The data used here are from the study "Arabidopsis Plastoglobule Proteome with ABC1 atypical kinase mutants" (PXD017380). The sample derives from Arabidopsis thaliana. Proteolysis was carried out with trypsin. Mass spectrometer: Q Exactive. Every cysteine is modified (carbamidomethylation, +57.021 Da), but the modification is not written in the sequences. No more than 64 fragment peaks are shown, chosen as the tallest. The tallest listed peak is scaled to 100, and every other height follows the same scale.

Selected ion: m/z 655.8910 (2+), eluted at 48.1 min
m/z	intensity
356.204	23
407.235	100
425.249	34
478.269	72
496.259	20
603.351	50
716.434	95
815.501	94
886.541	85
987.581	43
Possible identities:
1. [-17.0265]-QVITAVLNQITK [90%]
Modified residues: cyclisation to pyroglutamate on the N-terminus | Calculated mass: 1309.7606 Da | Precursor mass error: +5.3 ppm | Share of listed intensity explained: 93% | Cleavages seen: 5 of 11
Interpreted peaks:
356.204	23	none
407.235	100	b4-H2O
425.249	34	b4
478.269	72	b5-H2O
496.259	20	none
603.351	50	y5
716.434	95	y6
815.501	94	y7
886.541	85	y8
987.581	43	y9